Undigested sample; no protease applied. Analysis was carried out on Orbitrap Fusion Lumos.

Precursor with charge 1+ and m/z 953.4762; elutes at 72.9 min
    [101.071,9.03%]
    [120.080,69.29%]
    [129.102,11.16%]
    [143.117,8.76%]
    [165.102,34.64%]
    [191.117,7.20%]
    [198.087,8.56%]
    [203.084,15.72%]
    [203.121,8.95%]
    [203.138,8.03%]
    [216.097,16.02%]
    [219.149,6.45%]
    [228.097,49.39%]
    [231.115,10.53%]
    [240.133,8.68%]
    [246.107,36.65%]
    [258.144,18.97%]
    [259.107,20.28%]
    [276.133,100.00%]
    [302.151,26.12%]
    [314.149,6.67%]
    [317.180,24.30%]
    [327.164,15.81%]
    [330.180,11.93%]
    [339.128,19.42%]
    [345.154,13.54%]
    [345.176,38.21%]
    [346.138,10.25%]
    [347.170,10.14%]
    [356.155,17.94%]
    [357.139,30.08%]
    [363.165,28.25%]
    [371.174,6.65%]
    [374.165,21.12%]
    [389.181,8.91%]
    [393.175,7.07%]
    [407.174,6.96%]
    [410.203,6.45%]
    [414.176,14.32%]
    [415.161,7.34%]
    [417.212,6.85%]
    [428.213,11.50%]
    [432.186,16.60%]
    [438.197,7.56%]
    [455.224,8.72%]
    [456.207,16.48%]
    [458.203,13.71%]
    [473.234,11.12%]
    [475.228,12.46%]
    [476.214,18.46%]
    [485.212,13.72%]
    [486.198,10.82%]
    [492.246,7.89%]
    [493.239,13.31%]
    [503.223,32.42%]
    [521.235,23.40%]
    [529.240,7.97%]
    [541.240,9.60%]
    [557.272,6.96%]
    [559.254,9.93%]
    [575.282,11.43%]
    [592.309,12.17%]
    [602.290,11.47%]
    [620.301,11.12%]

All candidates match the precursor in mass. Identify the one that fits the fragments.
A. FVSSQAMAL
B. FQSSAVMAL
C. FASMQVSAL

Answer: B
Series b and y, matched ions: 2 for A, 5 for B and 1 for C.

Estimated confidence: high, 99%
Marked peaks:
imm Q 101.071
imm F 120.080
y2 203.138
SSA-H2O internal 228.097
SAV-H2O internal 240.133
SSA internal 246.107
SAV internal 258.144
b2 276.133
AVM internal 302.151
SSAV internal 345.176
b3 363.165
QSSA internal 374.165
SAVM internal 389.181
b4-H2O 432.186
a5 493.239
b5-H2O 503.223
b5 521.235
a6 592.309
b6-H2O 602.290
b6 620.301